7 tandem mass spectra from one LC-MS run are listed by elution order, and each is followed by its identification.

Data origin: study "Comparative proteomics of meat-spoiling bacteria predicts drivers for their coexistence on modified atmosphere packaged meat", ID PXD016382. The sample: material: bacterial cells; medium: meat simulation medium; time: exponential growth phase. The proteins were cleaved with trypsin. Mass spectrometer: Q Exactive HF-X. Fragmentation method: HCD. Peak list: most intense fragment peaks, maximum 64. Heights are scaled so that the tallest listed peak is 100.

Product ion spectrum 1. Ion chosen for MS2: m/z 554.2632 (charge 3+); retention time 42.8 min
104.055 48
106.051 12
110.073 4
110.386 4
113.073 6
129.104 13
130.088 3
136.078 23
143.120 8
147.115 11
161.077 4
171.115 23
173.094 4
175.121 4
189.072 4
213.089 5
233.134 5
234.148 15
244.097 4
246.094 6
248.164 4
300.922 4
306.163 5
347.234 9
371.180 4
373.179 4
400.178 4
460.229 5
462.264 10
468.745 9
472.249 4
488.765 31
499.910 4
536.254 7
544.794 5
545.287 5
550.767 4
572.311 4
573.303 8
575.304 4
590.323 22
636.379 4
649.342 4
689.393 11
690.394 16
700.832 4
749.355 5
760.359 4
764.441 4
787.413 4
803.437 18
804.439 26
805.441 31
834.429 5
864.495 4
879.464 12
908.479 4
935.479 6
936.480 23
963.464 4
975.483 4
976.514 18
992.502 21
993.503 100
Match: YPNWHEGQLTEMR - 0.99
Molecular formula: C73H105N21O22S
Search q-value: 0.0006
Precursor neutral mass: 1659.768 Da
Fragment ions:
104.055 48 immonium M
106.051 12 ?
110.073 4 immonium H
110.386 4 ?
113.073 6 ?
129.104 13 ?
130.088 3 ?
136.078 23 immonium Y
143.120 8 ?
147.115 11 ?
161.077 4 ?
171.115 23 ?
173.094 4 ?
175.121 4 y1
189.072 4 ?
213.089 5 ?
233.134 5 a2
234.148 15 ?
244.097 4 ?
246.094 6 ?
248.164 4 ?
300.922 4 ?
306.163 5 y2
347.234 9 ?
371.180 4 ?
373.179 4 ?
400.178 4 ?
460.229 5 ?
462.264 10 ?
468.745 9 ?
472.249 4 ?
488.765 31 ?
499.910 4 y12+++
536.254 7 y4
544.794 5 ?
545.287 5 ?
550.767 4 y9++
572.311 4 ?
573.303 8 ?
575.304 4 ?
590.323 22 ?
636.379 4 ?
649.342 4 y5
689.393 11 ?
690.394 16 ?
700.832 4 y11++
749.355 5 y12++
760.359 4 ?
764.441 4 ?
787.413 4 ?
803.437 18 ?
804.439 26 ?
805.441 31 ?
834.429 5 y7
864.495 4 ?
879.464 12 ?
908.479 4 ?
935.479 6 ?
936.480 23 ?
963.464 4 y8
975.483 4 ?
976.514 18 ?
992.502 21 ?
993.503 100 ?
Apparently also in the isolation window: IGMNVQDLSK, 2+, precursor 552.80. Ions: y1 147.115, b2 171.115, y2 234.148, y3 347.234, y4 462.264, y5 590.323, y6 689.393, y7 803.437

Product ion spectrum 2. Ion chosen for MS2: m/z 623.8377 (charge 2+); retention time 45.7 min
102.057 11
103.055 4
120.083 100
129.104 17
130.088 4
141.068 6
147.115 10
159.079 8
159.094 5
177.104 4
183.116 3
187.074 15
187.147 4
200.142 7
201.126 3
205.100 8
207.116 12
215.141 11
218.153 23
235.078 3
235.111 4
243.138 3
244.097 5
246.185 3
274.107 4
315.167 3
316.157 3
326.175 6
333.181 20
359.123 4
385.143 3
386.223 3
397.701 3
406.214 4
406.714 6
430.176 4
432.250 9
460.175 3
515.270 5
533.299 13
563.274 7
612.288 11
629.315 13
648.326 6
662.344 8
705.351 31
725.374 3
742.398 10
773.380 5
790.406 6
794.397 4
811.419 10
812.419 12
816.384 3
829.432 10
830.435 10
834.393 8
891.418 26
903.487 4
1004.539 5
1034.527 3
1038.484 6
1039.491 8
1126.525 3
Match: ELTLQVSDDVK - 0.90
Molecular formula: C53H91N13O21
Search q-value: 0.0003
Precursor neutral mass: 1245.661 Da
Fragment ions:
102.057 11 a1
103.055 4 ?
120.083 100 ?
129.104 17 y1-H2O
130.088 4 y1-NH3
141.068 6 ?
147.115 10 y1
159.079 8 ?
159.094 5 ?
177.104 4 ?
183.116 3 ?
187.074 15 ?
187.147 4 ?
200.142 7 ?
201.126 3 ?
205.100 8 ?
207.116 12 ?
215.141 11 a2
218.153 23 ?
235.078 3 ?
235.111 4 ?
243.138 3 b2
244.097 5 ?
246.185 3 y2
274.107 4 ?
315.167 3 ?
316.157 3 ?
326.175 6 b3-H2O
333.181 20 ?
359.123 4 ?
385.143 3 ?
386.223 3 ?
397.701 3 ?
406.214 4 ?
406.714 6 ?
430.176 4 ?
432.250 9 ?
460.175 3 ?
515.270 5 ?
533.299 13 ?
563.274 7 y5
612.288 11 ?
629.315 13 ?
648.326 6 ?
662.344 8 y6
705.351 31 ?
725.374 3 ?
742.398 10 ?
773.380 5 y7-NH3
790.406 6 y7
794.397 4 ?
811.419 10 ?
812.419 12 ?
816.384 3 ?
829.432 10 ?
830.435 10 ?
834.393 8 ?
891.418 26 ?
903.487 4 y8
1004.539 5 y9
1034.527 3 ?
1038.484 6 ?
1039.491 8 ?
1126.525 3 ?
Apparently also in the isolation window: KAWENLSFGEGDTVDAK, 3+, precursor 622.98. Ions: b2 200.142, y2 218.153, y3 333.181, b3 386.223, y4 432.250, b4 515.270, y5 533.299, b5 629.315, y6 648.326, y7 705.351, b6 742.398, b7 829.432, y8 834.393, y9 891.418, y10 1038.484

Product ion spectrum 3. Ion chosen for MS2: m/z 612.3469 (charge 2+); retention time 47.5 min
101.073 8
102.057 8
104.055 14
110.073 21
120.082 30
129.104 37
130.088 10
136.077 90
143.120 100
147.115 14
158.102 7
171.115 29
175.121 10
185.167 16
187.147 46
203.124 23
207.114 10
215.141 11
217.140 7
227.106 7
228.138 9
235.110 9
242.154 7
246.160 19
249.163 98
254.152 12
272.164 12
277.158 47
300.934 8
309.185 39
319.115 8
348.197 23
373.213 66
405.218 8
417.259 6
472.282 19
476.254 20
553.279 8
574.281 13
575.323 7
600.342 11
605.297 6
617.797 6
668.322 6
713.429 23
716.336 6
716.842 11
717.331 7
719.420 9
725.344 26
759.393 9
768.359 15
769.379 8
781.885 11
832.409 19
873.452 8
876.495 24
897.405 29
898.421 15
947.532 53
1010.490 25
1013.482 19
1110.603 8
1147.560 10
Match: LYAYLQVPEK - 0.99
Molecular formula: C59H90N12O16
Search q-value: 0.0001
Precursor neutral mass: 1222.679 Da
Fragment ions:
101.073 8 immonium Q
102.057 8 immonium E
104.055 14 ?
110.073 21 ?
120.082 30 ?
129.104 37 y1-H2O
130.088 10 y1-NH3
136.077 90 immonium Y
143.120 100 ?
147.115 14 y1
158.102 7 ?
171.115 29 ?
175.121 10 ?
185.167 16 ?
187.147 46 ?
203.124 23 ?
207.114 10 ?
215.141 11 ?
217.140 7 ?
227.106 7 ?
228.138 9 ?
235.110 9 ?
242.154 7 ?
246.160 19 ?
249.163 98 a2
254.152 12 ?
272.164 12 ?
277.158 47 b2
300.934 8 ?
309.185 39 ?
319.115 8 ?
348.197 23 b3
373.213 66 y3
405.218 8 internal-YLQ
417.259 6 ?
472.282 19 y4
476.254 20 ?
553.279 8 ?
574.281 13 ?
575.323 7 ?
600.342 11 y5
605.297 6 ?
617.797 6 ?
668.322 6 ?
713.429 23 y6
716.336 6 ?
716.842 11 ?
717.331 7 ?
719.420 9 ?
725.344 26 ?
759.393 9 ?
768.359 15 ?
769.379 8 ?
781.885 11 ?
832.409 19 ?
873.452 8 ?
876.495 24 y7
897.405 29 ?
898.421 15 ?
947.532 53 y8
1010.490 25 ?
1013.482 19 ?
1110.603 8 y9
1147.560 10 ?
Apparently also in the isolation window: GITINTSHIEYETEAR, 3+, precursor 611.98. Ions: b2 171.115, y1 175.121, y2 246.160, b3 272.164, y4 476.254, y5 605.297, y6 768.359, y7 897.405, y8 1010.490, y9 1147.560

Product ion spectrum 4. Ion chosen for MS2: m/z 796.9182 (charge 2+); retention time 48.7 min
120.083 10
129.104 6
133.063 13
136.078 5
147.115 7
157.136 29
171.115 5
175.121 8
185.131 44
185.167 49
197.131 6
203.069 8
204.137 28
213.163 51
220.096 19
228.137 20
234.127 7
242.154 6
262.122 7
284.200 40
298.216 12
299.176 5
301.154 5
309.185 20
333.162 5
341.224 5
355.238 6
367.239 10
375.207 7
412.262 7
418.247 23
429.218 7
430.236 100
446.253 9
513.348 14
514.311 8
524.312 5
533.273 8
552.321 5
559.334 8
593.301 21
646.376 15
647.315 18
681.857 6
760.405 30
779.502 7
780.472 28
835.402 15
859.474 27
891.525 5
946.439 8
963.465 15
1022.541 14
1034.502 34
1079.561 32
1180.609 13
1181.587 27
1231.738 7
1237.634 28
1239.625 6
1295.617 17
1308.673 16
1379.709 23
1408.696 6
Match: ALLNFAQNQYPEGK - 0.99
Molecular formula: C72H109N19O22
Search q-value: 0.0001
Precursor neutral mass: 1591.822 Da
Fragment ions:
120.083 10 immonium F
129.104 6 y1-H2O
133.063 13 ?
136.078 5 immonium Y
147.115 7 y1
157.136 29 a2
171.115 5 ?
175.121 8 ?
185.131 44 b2
185.167 49 ?
197.131 6 ?
203.069 8 ?
204.137 28 y2
213.163 51 ?
220.096 19 ?
228.137 20 ?
234.127 7 ?
242.154 6 ?
262.122 7 ?
284.200 40 ?
298.216 12 b3
299.176 5 ?
301.154 5 ?
309.185 20 ?
333.162 5 internal-NFA
341.224 5 internal-LLN
355.238 6 ?
367.239 10 ?
375.207 7 internal-LNF
412.262 7 b4
418.247 23 ?
429.218 7 ?
430.236 100 y4
446.253 9 ?
513.348 14 ?
514.311 8 ?
524.312 5 ?
533.273 8 ?
552.321 5 ?
559.334 8 b5
593.301 21 y5
646.376 15 ?
647.315 18 ?
681.857 6 ?
760.405 30 ?
779.502 7 ?
780.472 28 ?
835.402 15 y7
859.474 27 ?
891.525 5 ?
946.439 8 y8-NH3
963.465 15 y8
1022.541 14 ?
1034.502 34 y9
1079.561 32 ?
1180.609 13 ?
1181.587 27 y10
1231.738 7 ?
1237.634 28 ?
1239.625 6 ?
1295.617 17 y11
1308.673 16 ?
1379.709 23 ?
1408.696 6 y12
Apparently also in the isolation window: IVAAGTGYVLNDGSVR, 2+, precursor 796.43. Ions: y1 175.121, b2 213.163, b3 284.200, b4 355.238, y4 418.247, y5 533.273, y6 647.315, y7 760.405, y8 859.474, y9 1022.541, y10 1079.561, y11 1180.609, y12 1237.634, y13 1308.673, y14 1379.709

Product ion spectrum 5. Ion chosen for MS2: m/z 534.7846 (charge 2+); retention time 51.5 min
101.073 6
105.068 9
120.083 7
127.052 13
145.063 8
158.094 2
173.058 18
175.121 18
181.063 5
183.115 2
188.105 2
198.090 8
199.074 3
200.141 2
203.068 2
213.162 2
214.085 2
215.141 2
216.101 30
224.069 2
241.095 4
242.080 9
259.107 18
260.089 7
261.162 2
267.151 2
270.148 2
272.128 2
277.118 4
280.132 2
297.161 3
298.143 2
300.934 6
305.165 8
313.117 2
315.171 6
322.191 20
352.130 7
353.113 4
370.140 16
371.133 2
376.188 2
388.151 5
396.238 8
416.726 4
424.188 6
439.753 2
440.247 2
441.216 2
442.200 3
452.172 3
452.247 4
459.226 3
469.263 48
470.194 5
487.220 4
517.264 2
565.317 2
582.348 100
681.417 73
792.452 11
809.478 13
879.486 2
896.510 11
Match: GDSQVLFFR - 0.99
Molecular formula: C49H73N13O14
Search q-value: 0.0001
Precursor neutral mass: 1067.555 Da
Fragment ions:
101.073 6 immonium Q
105.068 9 ?
120.083 7 immonium F
127.052 13 ?
145.063 8 a2
158.094 2 y1-NH3
173.058 18 b2
175.121 18 y1
181.063 5 ?
183.115 2 ?
188.105 2 internal-SQ-CO
198.090 8 internal-SQ-H2O
199.074 3 ?
200.141 2 ?
203.068 2 internal-DS
213.162 2 internal-VL
214.085 2 ?
215.141 2 ?
216.101 30 internal-SQ
224.069 2 ?
241.095 4 ?
242.080 9 b3-H2O
259.107 18 ?
260.089 7 b3
261.162 2 internal-LF
267.151 2 ?
270.148 2 ?
272.128 2 ?
277.118 4 ?
280.132 2 ?
297.161 3 internal-SQV-H2O
298.143 2 ?
300.934 6 ?
305.165 8 y2-NH3
313.117 2 ?
315.171 6 internal-SQV
322.191 20 y2
352.130 7 ?
353.113 4 ?
370.140 16 b4-H2O
371.133 2 ?
376.188 2 ?
388.151 5 b4
396.238 8 ?
416.726 4 ?
424.188 6 ?
439.753 2 y7-H2O++
440.247 2 y7-NH3++
441.216 2 ?
442.200 3 ?
452.172 3 ?
452.247 4 ?
459.226 3 a5
469.263 48 y3
470.194 5 b5-NH3
487.220 4 b5
517.264 2 ?
565.317 2 y4-NH3
582.348 100 y4
681.417 73 y5
792.452 11 y6-NH3
809.478 13 y6
879.486 2 y7-NH3
896.510 11 y7

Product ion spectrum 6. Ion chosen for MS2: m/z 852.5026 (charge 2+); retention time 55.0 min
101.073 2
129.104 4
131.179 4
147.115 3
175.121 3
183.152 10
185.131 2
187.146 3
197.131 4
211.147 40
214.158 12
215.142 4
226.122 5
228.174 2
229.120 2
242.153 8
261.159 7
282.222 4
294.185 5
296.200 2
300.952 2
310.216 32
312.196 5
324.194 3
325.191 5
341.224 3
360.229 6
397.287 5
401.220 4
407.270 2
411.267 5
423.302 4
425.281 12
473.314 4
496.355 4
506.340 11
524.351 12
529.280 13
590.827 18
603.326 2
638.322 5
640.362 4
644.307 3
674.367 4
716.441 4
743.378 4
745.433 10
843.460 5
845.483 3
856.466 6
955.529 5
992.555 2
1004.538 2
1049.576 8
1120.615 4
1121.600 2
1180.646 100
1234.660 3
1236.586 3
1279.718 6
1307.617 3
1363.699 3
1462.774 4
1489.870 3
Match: LTPLVPQVIVDQPER - 0.99
Molecular formula: C77H130N20O23
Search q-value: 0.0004
Precursor neutral mass: 1702.991 Da
Fragment ions:
101.073 2 immonium Q
129.104 4 ?
131.179 4 ?
147.115 3 ?
175.121 3 y1
183.152 10 internal-PL-CO
185.131 2 ?
187.146 3 a2
197.131 4 b2-H2O
211.147 40 internal-PL
214.158 12 ?
215.142 4 b2
226.122 5 internal-PQ
228.174 2 ?
229.120 2 ?
242.153 8 ?
261.159 7 ?
282.222 4 ?
294.185 5 b3-H2O
296.200 2 ?
300.952 2 ?
310.216 32 internal-PLV
312.196 5 b3
324.194 3 ?
325.191 5 internal-VPQ
341.224 3 ?
360.229 6 ?
397.287 5 a4
401.220 4 y3
407.270 2 b4-H2O
411.267 5 internal-TPLV
423.302 4 ?
425.281 12 b4
473.314 4 ?
496.355 4 a5
506.340 11 b5-H2O
524.351 12 b5
529.280 13 y4
590.827 18 y10++
603.326 2 ?
638.322 5 ?
640.362 4 y11++
644.307 3 y5
674.367 4 ?
716.441 4 ?
743.378 4 y6
745.433 10 y13++
843.460 5 ?
845.483 3 ?
856.466 6 y7
955.529 5 y8
992.555 2 ?
1004.538 2 ?
1049.576 8 ?
1120.615 4 ?
1121.600 2 ?
1180.646 100 y10
1234.660 3 ?
1236.586 3 ?
1279.718 6 y11
1307.617 3 ?
1363.699 3 ?
1462.774 4 ?
1489.870 3 y13
Apparently also in the isolation window: QIVENAGFEGSVIVNK, 2+, precursor 852.46. Ions: y1 147.115, b2 242.153, y2 261.159, b3 341.224, y3 360.229, y4 473.314, y7 716.441, y8 845.483, y9 992.555, y10 1049.576, y11 1120.615, y12 1234.660, y13 1363.699, y14 1462.774

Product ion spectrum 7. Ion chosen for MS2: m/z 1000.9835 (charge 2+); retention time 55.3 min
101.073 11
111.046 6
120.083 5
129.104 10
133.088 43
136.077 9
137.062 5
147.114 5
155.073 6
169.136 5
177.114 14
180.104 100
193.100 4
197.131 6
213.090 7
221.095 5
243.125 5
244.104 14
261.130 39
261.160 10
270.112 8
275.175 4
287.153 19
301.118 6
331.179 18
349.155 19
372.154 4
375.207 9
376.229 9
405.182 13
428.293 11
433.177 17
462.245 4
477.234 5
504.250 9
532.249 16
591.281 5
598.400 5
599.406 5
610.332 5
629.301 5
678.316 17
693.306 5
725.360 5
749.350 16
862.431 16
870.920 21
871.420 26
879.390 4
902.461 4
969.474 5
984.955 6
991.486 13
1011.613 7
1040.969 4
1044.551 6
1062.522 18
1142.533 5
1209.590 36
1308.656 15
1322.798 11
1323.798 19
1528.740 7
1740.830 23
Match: IM[Oxidation]PDGYVFAELASNTDNK - 0.99
Molecular formula: C87H133N21O31S
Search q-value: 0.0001
Precursor neutral mass: 1999.952 Da
Fragment ions:
101.073 11 ?
111.046 6 ?
120.083 5 immonium F
129.104 10 y1-H2O
133.088 43 ?
136.077 9 immonium Y
137.062 5 ?
147.114 5 y1
155.073 6 ?
169.136 5 ?
177.114 14 ?
180.104 100 ?
193.100 4 ?
197.131 6 b2-CH4SO
213.090 7 ?
221.095 5 ?
243.125 5 ?
244.104 14 ?
261.130 39 b2
261.160 10 y2
270.112 8 internal-PDG
275.175 4 ?
287.153 19 ?
301.118 6 ?
331.179 18 ?
349.155 19 ?
372.154 4 ?
375.207 9 ?
376.229 9 ?
405.182 13 ?
428.293 11 ?
433.177 17 internal-PDGY
462.245 4 ?
477.234 5 y4
504.250 9 ?
532.249 16 internal-PDGYV
591.281 5 y5
598.400 5 ?
599.406 5 ?
610.332 5 ?
629.301 5 b6-CH4SO
678.316 17 y6
693.306 5 b6
725.360 5 ?
749.350 16 y7
862.431 16 y8
870.920 21 y16++
871.420 26 y16++ isotope
879.390 4 ?
902.461 4 ?
969.474 5 ?
984.955 6 ?
991.486 13 y9
1011.613 7 ?
1040.969 4 ?
1044.551 6 ?
1062.522 18 y10
1142.533 5 ?
1209.590 36 y11
1308.656 15 y12
1322.798 11 ?
1323.798 19 ?
1528.740 7 y14
1740.830 23 y16